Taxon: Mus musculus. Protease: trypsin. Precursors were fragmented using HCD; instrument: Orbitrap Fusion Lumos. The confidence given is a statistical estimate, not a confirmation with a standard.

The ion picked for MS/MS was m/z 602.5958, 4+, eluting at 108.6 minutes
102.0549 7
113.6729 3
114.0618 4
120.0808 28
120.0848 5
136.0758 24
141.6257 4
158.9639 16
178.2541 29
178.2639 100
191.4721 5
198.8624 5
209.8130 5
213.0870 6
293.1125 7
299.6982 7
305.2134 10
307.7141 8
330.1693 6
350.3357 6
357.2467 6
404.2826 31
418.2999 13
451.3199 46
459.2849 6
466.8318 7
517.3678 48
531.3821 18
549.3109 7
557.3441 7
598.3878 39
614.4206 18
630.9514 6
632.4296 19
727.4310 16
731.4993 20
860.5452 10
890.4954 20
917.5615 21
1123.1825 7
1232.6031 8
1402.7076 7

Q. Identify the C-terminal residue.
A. The residue is lysine (K).

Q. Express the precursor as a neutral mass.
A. That works out to 2406.354 Da: (m/z − 1.00728) × 4.

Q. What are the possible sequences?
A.
1. [+304.2071]-ILTVEGLTEGSLYEFK[+304.2071] (99%)

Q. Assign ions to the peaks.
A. [(451.3199, "y(1)"), (598.3878, "y(2)"), (299.6982, "y(2)++"), (727.4310, "y(3)"), (890.4954, "y(4)"), (418.2999, "b(1)"), (531.3821, "b(2)"), (632.4296, "b(3)"), (731.4993, "b(4)"), (860.5452, "b(5)"), (917.5615, "b(6)"), (614.4206, "b(3)-H2O"), (293.1125, "int YE"), (102.0549, "imm E"), (120.0808, "imm F"), (136.0758, "imm Y"), (305.2134, "cleaved tag")]

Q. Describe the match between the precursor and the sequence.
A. theoretical_mz=602.5959; error=-0.1 ppm.

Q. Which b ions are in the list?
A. b1, b2, b3, b4, b5 and b6.